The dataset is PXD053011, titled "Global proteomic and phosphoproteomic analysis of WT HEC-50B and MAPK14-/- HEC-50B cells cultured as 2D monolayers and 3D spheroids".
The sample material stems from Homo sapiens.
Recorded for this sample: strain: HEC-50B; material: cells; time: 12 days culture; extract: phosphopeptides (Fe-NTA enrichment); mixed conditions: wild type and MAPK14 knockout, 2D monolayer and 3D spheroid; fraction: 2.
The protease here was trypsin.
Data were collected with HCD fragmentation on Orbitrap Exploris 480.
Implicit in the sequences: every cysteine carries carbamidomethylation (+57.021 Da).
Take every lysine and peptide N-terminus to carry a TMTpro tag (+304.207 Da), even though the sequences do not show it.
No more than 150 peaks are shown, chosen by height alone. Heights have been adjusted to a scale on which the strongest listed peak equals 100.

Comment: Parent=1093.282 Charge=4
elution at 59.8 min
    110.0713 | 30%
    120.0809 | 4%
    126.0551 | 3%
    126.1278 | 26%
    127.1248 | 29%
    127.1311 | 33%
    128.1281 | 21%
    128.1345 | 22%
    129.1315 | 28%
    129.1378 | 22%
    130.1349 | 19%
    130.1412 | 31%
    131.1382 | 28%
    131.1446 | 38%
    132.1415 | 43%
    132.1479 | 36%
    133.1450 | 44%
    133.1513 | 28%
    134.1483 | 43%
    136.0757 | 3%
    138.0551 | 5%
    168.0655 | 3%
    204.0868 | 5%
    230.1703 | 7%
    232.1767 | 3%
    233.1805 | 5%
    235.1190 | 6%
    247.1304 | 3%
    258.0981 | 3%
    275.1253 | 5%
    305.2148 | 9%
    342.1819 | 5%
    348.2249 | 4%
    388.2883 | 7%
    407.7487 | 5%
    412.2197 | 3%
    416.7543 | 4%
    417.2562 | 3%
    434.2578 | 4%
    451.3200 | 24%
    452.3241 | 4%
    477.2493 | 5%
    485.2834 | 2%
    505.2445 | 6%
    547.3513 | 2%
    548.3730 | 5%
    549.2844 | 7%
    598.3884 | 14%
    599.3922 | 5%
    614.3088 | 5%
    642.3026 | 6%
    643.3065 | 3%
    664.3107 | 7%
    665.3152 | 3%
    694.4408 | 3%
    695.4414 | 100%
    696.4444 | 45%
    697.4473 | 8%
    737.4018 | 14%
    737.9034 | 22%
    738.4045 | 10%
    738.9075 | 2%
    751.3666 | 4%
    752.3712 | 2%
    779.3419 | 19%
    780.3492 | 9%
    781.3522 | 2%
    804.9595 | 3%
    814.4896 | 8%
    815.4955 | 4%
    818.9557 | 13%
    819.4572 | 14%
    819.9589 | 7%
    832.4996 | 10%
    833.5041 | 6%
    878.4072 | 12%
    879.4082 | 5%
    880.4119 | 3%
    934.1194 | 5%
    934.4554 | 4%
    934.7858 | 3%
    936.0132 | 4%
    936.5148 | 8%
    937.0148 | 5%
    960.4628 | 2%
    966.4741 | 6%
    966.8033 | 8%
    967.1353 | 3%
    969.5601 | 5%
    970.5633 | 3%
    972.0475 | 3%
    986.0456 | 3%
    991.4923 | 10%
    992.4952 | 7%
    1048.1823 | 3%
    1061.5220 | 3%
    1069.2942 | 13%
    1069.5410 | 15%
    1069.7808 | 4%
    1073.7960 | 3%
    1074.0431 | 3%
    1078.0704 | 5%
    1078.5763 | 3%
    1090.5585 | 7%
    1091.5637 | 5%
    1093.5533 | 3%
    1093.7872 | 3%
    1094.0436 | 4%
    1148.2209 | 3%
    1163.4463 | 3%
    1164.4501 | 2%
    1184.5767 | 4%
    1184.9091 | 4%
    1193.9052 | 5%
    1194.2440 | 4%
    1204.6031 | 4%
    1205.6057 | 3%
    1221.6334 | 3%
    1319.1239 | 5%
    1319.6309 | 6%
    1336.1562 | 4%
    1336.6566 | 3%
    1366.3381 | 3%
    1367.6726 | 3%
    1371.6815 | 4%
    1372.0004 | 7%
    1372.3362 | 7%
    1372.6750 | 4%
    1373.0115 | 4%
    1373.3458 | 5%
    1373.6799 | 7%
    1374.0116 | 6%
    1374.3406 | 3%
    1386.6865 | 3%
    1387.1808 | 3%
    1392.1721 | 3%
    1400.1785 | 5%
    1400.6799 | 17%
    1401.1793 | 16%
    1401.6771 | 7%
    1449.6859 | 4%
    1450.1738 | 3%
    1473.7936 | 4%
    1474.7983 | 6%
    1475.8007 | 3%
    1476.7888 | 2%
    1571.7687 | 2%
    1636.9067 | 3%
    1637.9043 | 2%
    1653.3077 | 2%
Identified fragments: y1 = 451.3200, y2 = 598.3884, y3 = 695.4414, y3²⁺ = 348.2249, y4 = 832.4996, y4²⁺ = 416.7543, y5 = 969.5601, y5²⁺ = 485.2834, y9 = 1473.7936, y9²⁺ = 737.4018, b1 = 434.2578, b2 = 549.2844, b3 = 664.3107, b4 = 779.3419, b5 = 878.4072, b6 = 991.4923, b7 = 1090.5585, b8 = 1204.6031, b9 = 1636.9067, b9²⁺ = 818.9557, b11²⁺ = 936.0132, y4-H2O = 814.4896, b19-H3PO4²⁺ = 1400.1785, PH internal = 235.1190, HH-CO internal = 247.1304, HH internal = 275.1253, PPF internal = 342.1819, PPFY internal = 505.2445, NK internal = 547.3513, PPFYH internal = 642.3026, immonium H = 110.0713, immonium F = 120.0809, immonium Y = 136.0757, cleaved tag = 305.2148, reporter ion = 126.1278, reporter ion = 127.1248, reporter ion = 127.1311, reporter ion = 128.1281, reporter ion = 128.1345, reporter ion = 129.1315, reporter ion = 129.1378, reporter ion = 130.1349, reporter ion = 130.1412, reporter ion = 131.1382, reporter ion = 131.1446, reporter ion = 132.1415, reporter ion = 132.1479, reporter ion = 133.1450, reporter ion = 133.1513, reporter ion = 134.1483, y4²⁺ isotope = 417.2562, y1 isotope = 452.3241, y2 isotope = 599.3922, PPFYH internal isotope = 643.3065, b3 isotope = 665.3152, y3 isotope = 696.4444, y3 2nd isotope = 697.4473, y9²⁺ isotope = 737.9034, y9²⁺ 2nd isotope = 738.4045, y9²⁺ 3rd isotope = 738.9075, b4 isotope = 780.3492, b4 2nd isotope = 781.3522, y4-H2O isotope = 815.4955, b9²⁺ isotope = 819.4572, b9²⁺ 2nd isotope = 819.9589, y4 isotope = 833.5041, b5 isotope = 879.4082, b5 2nd isotope = 880.4119, b11²⁺ isotope = 936.5148, b11²⁺ 2nd isotope = 937.0148, y5 isotope = 970.5633, b6 isotope = 992.4952, b7 isotope = 1091.5637, b8 isotope = 1205.6057, b19-H3PO4²⁺ isotope = 1400.6799, b19-H3PO4²⁺ 2nd isotope = 1401.1793, b19-H3PO4²⁺ 3rd isotope = 1401.6771, y9 isotope = 1474.7983, y9 2nd isotope = 1475.8007, b9 isotope = 1637.9043
Candidate: EDDDVIVNKPHVS(ph)DEEEEEPPFYHHPFK 99%
Chemical formula: C175[13C]21H289N40[15N]6O64P | Theoretical neutral mass: 4369.1038 Da | Intensity explained: 78% | From protein: Protein SON (SON, P18583) | Protein positions: 2117-2144 | Organism: Homo sapiens | Neutral mass: 4369.099 Da